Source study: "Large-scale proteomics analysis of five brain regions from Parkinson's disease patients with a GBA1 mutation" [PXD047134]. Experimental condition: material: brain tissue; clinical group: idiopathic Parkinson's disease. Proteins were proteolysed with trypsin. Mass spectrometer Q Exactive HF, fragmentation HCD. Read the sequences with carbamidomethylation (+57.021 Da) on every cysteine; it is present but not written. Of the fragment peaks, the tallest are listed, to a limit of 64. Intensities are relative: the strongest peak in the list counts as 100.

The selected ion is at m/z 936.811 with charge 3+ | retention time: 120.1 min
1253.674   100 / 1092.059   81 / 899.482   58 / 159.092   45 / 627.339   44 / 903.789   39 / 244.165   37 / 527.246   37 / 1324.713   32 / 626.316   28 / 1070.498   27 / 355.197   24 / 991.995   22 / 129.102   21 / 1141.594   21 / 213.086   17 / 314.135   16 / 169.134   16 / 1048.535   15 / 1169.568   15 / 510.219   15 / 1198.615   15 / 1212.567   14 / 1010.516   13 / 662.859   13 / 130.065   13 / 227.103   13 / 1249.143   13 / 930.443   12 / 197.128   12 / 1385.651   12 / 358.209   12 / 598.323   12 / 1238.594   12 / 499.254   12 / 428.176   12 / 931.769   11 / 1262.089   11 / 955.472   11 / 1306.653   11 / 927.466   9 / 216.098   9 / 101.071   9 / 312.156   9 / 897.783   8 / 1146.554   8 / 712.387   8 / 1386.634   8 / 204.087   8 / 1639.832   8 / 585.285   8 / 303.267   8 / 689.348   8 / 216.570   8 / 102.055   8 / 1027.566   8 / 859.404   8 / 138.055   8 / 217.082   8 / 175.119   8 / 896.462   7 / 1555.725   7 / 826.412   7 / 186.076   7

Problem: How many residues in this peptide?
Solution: The peptide has 26 residues.

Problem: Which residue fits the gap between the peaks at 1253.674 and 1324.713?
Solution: Measured gap 71.039 versus residue mass 71.037: a match to alanine (A).

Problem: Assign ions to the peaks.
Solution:
  102.055 immonium E
  129.102 y1-H2O
  169.134 a2
  197.128 b2
  213.086 int. PD
  216.098 int. TN
  217.082 int. DT
  227.103 int. PE
  244.165 y2
  312.156 b3
  314.135 int. PDT
  355.197 int. PEK
  358.209 y3
  428.176 int. PDTN
  499.254 a5
  510.219 b5-NH3
  527.246 b5
  598.323 a6
  626.316 b6
  627.339 y11²⁺
  662.859 y12²⁺
  689.348 y6
  712.387 y13²⁺
  899.482 y8
  903.789 y25³⁺
  927.466 y17²⁺
  955.472 b9
  991.995 y18²⁺
  1027.566 y9
  1048.535 y19²⁺
  1070.498 b10
  1092.059 y20²⁺
  1141.594 y21²⁺
  1169.568 b11
  1198.615 y22²⁺
  1238.594 b12-H2O
  1249.143 y23²⁺
  1253.674 y11
  1306.653 y24²⁺
  1324.713 y12
  1385.651 b13
  1639.832 y15

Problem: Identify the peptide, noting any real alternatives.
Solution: VPDTNVSLEDVSEVAPEKPITTENPK (98%)